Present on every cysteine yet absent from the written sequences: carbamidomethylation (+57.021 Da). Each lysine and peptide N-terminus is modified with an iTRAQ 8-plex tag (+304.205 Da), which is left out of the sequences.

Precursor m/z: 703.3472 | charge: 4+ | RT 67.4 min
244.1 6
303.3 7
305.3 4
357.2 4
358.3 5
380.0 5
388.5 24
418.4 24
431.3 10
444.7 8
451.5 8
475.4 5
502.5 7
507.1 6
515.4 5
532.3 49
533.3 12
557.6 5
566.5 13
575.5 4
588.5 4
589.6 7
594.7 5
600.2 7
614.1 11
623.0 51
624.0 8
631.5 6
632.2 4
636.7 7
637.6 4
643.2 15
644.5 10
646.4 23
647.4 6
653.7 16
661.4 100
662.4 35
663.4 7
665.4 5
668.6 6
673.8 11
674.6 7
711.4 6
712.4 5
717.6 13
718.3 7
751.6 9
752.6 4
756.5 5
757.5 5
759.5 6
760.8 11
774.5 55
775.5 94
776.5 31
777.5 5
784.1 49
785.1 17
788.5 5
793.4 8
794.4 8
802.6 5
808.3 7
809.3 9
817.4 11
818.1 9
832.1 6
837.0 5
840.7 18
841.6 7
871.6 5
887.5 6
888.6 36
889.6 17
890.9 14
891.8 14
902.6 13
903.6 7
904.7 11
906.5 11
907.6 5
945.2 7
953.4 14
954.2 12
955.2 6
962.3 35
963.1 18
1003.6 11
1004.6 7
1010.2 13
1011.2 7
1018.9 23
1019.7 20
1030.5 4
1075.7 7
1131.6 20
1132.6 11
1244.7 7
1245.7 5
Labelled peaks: 303.3: y2 +QR | 431.3: y3 +Q | 532.3: y4 +T | 661.4: y5 +E | 774.5: y6 +I | 902.6: y7 +Q | 1030.5: y8 +Q | 653.7: y10^2 +QM(+15.99) | 784.1: y12^2 +M(+15.99)N | 840.7: y13^2 +L | 904.7: y14^2 +Q | 962.3: y15^2 +D | 418.4: b1 +I | 646.4: b3 +NN | 775.5: b4 +E | 888.6: b5 +I | 1003.6: b6 +D | 566.5: b7^2 +Q | 1244.7: b8 +L | 623.0: b8^2 | 817.4: b11^2 +M(+15.99)NQ | 890.9: b12^2 +M(+15.99) | 1075.7: b15^2 +QQI | 756.5: y6-18 | 871.6: b5-17 | 644.5: y10-18^2 or y5-17 | 1010.2: b14-18^2 or y16-17^2 | 1018.9: y16^2 or b14^2 | 533.3: y4 M+1 | 647.4: b3 M+1 | 662.4: y5 M+1 | 776.5: b4 M+1 | 889.6: b5 M+1 | 903.6: y7 M+1 | 1004.6: b6 M+1
Putative IDs:
1) INNEIDQLM(+15.99)NQM(+15.99)QQIETQQR (99%)
Monoisotopic mass: 2809.3641 Da
Mass error: -1.6 ppm
Share of listed intensity explained: 61%
Bonds covered: 16 of 19
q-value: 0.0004
Observed mass: 2809.360 Da
Residues whose order the peaks leave open: M9-N10, Q19-R20

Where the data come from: This sample is of Rattus rattus origin. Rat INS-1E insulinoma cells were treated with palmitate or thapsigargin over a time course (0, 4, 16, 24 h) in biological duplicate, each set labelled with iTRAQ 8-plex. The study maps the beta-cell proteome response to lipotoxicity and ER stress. Experimental condition: material: INS-1E insulinoma cells; strain: INS-1E. The protease used was trypsin. Spectra were acquired by CID fragmentation; the instrument was LTQ Orbitrap Velos. MS2 resolution: low (0.5 m/z tolerance).